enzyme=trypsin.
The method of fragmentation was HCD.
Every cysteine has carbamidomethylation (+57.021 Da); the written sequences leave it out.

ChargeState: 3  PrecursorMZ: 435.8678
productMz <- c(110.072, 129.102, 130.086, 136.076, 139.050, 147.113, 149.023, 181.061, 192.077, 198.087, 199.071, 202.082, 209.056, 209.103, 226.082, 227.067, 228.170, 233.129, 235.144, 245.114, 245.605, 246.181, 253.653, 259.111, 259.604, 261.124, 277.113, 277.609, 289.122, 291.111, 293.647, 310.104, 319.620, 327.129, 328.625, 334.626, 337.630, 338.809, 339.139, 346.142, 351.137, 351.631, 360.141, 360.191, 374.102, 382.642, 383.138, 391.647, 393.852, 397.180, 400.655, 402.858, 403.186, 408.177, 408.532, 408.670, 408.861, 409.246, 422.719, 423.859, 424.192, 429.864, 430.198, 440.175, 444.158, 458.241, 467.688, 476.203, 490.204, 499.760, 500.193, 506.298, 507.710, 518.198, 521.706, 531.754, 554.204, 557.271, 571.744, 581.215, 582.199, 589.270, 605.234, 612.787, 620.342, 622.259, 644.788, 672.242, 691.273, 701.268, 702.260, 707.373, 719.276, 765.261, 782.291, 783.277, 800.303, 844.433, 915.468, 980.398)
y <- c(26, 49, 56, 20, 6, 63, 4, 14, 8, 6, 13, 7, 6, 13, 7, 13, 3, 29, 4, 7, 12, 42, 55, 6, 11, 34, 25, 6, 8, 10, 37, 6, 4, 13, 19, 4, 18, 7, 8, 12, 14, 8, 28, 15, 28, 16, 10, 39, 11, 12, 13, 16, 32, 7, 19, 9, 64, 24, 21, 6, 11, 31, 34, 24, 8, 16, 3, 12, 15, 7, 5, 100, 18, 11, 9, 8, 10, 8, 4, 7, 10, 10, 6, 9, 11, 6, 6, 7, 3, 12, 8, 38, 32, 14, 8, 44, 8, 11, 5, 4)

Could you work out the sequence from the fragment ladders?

At charge 3+, a precursor m/z of 435.8678 gives a neutral mass of 1304.582 Da.

The y series is read from the C-terminus and starts from water plus a proton (19.018):
y1 147.113: +128.095 = K
y2 246.181: +99.068 = V
y3 409.246: +163.065 = Y
y4 506.298: +97.052 = P
y5 620.342: +114.044 = N
y6 707.373: +87.031 = S
y7 844.433: +137.060 = H
y8 915.468: +71.035 = A
Delta mass, final y ion to intact peptide (MH+): 390.12 = a stretch that the mass alone does not identify

Reading, N- to C-terminus: [390.12 Da]AHSNPYVK (unresolved stretches are given as masses).

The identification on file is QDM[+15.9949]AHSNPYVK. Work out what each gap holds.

390.12 Da is QDM[+15.9949], whose residues add up to 390.121.
Total: 1304.582 Da calculated, 1304.582 Da from the precursor.

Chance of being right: 99%
Peaks accounted for: imm H at 110.072; y(1)-H2O+ at 129.102; y(1)-NH3+ at 130.086; imm Y at 136.076; y(1)+ at 147.113; int SN at 202.082; int AH at 209.103; b(2)-H2O+ at 226.082; b(2)-NH3+ at 227.067; y(2)-H2O+ at 228.170; int PY-CO at 233.129; y(2)+ at 246.181; y(4)++ at 253.653; int PY at 261.124; b(5)-H2O++ at 291.111; b(3)-CH4SO+ at 327.129; b(6)-H2O++ at 334.626; int HSN at 339.139; int PYV at 360.191; b(3)-NH3+ at 374.102; b(7)-H2O++ at 391.647; b(7)++ at 400.655; y(3)+ at 409.246; y(7)++ at 422.719; precursor-H2O+++ at 429.864; precursor-NH3+++ at 430.198; b(8)-H2O++ at 440.175; b(4)-H2O+ at 444.158; y(8)++ at 458.241; y(9)-CH4SO++ at 499.760; y(4)+ at 506.298; b(9)-H2O++ at 521.706; y(9)++ at 531.754; y(10)-CH4SO++ at 557.271; b(5)-H2O+ at 581.215; b(5)-NH3+ at 582.199; y(10)++ at 589.270; y(5)+ at 620.342; b(6)-CH4SO+ at 622.259; y(6)+ at 707.373; b(7)-H2O+ at 782.291; b(7)-NH3+ at 783.277; b(7)+ at 800.303; y(7)+ at 844.433; y(8)+ at 915.468